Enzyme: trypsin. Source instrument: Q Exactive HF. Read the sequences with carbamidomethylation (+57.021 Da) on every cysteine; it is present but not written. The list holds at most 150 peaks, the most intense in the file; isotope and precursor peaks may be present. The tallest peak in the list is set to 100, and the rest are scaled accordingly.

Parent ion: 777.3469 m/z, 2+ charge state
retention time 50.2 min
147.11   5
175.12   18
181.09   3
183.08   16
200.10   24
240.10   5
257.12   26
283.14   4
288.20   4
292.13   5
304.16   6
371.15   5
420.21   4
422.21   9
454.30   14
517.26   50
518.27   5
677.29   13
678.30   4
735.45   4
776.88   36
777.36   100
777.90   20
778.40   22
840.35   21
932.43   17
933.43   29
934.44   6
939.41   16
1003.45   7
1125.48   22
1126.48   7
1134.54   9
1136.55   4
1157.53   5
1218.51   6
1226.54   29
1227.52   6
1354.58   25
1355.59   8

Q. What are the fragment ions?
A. y1 +K at 147.11, y4 +SGE at 420.21, y5 +P at 517.26, y6 +C at 677.29, y7 +Y at 840.35, y8 +V at 939.41, y10 +GE at 1125.48, y11 +T at 1226.54, y13 +GA at 1354.58, b2 +AQ at 200.10, b3 +G at 257.12, b2-NH3 at 183.08, b3-NH3 at 240.10, int. PSGE at 371.15, y6+i at 678.30, y10+i at 1126.48

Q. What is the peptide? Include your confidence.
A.
#1 AQGATGEVYCPSGEK	confident, 99%

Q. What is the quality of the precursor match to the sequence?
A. Theoretical m/z 777.3487; mass error -2.3 ppm.

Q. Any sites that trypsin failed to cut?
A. There are none.